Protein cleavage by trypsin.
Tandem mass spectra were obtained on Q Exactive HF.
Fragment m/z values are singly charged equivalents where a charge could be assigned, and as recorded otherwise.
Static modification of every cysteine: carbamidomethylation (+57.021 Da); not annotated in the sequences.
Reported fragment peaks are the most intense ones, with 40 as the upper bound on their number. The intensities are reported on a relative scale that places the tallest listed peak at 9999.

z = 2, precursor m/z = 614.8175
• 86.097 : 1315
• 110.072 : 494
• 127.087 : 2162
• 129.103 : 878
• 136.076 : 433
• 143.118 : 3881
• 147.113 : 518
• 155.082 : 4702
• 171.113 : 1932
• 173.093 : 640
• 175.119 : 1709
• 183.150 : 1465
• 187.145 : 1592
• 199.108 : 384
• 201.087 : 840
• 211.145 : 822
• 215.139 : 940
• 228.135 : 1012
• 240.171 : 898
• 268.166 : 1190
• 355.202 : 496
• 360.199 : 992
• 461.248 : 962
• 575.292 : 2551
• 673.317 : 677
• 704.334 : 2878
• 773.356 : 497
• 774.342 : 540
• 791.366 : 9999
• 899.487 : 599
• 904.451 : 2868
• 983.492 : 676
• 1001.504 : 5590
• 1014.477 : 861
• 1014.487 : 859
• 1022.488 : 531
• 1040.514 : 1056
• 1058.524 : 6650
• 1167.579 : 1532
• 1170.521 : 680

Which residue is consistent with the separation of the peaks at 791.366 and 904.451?
The difference is 113.085, which corresponds to leucine or isoleucine (L/I), residue mass 113.084.

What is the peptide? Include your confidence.
AVGPLSENTGQR (99%)

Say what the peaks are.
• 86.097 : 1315 [imm(L/I)]
• 110.072 : 494 [?]
• 127.087 : 2162 [internal GP-CO]
• 129.103 : 878 [?]
• 136.076 : 433 [?]
• 143.118 : 3881 [a_2]
• 147.113 : 518 [?]
• 155.082 : 4702 [internal GP]
• 171.113 : 1932 [b_2]
• 173.093 : 640 [?]
• 175.119 : 1709 [y_1]
• 183.150 : 1465 [internal PL-CO]
• 187.145 : 1592 [?]
• 199.108 : 384 [?]
• 201.087 : 840 [?]
• 211.145 : 822 [internal PL]
• 215.139 : 940 [?]
• 228.135 : 1012 [b_3]
• 240.171 : 898 [?]
• 268.166 : 1190 [internal GPL]
• 355.202 : 496 [?]
• 360.199 : 992 [y_3]
• 461.248 : 962 [y_4]
• 575.292 : 2551 [y_5]
• 673.317 : 677 [?]
• 704.334 : 2878 [y_6]
• 773.356 : 497 [y_7-H2O]
• 774.342 : 540 [y_7-NH3]
• 791.366 : 9999 [y_7]
• 899.487 : 599 [?]
• 904.451 : 2868 [y_8]
• 983.492 : 676 [y_9-H2O]
• 1001.504 : 5590 [y_9]
• 1014.477 : 861 [?]
• 1014.487 : 859 [?]
• 1022.488 : 531 [?]
• 1040.514 : 1056 [y_10-H2O]
• 1058.524 : 6650 [y_10]
• 1167.579 : 1532 [?]
• 1170.521 : 680 [?]

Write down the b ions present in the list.
b2 and b3.

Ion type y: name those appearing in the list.
y1, y3, y4, y5, y6, y7, y8, y9 and y10.

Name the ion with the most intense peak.
The peak at m/z 791.366 comes from y_7, that is, the last 7 residues (SENTGQR), charge 1+.

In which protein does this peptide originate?
Pyruvate carboxylase (SMACR_05967, A0A8S8ZUM7), residues 1033 to 1044.